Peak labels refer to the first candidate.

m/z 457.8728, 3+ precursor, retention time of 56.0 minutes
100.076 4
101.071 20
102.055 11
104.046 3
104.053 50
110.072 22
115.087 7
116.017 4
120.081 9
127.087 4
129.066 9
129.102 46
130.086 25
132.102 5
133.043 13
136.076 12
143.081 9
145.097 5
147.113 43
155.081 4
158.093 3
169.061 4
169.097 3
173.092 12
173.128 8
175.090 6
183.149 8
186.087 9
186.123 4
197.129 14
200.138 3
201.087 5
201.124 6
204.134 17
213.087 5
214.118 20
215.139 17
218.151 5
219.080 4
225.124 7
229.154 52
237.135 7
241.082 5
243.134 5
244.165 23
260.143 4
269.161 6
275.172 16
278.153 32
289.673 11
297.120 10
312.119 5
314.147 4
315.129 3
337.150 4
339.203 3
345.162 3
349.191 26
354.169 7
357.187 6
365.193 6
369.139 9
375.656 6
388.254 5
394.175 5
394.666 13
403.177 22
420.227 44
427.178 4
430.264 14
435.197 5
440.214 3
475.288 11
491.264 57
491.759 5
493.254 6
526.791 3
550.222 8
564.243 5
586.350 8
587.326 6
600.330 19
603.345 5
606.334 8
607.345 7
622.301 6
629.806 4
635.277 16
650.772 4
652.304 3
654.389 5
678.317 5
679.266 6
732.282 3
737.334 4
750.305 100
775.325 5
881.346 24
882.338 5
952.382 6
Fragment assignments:
147.113	y1
278.153	y2
349.191	y3
420.227	y4
491.264	y5
622.301	y6
737.334	y7
201.087	b2
357.187	b3
635.277	b5
750.305	b6
375.656	b6++
881.346	b7
952.382	b8
129.102	y1-H2O
130.086	y1-NH3
260.143	y2-H2O
173.092	a2
115.087	int AA-CO
143.081	int AA
214.118	int AAA
345.162	int MAAA
435.197	int RYD
550.222	int RYDD
564.243	int ERYD
102.055	immonium E
104.053	immonium M
136.076	immonium Y
Proposed sequence: AERYDDMAAAMK, probability 99%
Backbone bonds with an ion: 9 of 11
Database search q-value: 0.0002
Precursor neutral mass: 1370.597 Da
Order taken from the database: A1-E2, Y4-D5

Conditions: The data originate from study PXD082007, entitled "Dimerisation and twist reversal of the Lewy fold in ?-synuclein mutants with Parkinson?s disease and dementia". The sample material stems from Homo sapiens. Conditions of this sample: material: brain; extract: sarkosyl-insoluble fraction; method: label-free LC-MS/MS, Q Exactive Plus. Digestion: trypsin. The fragments were produced by HCD.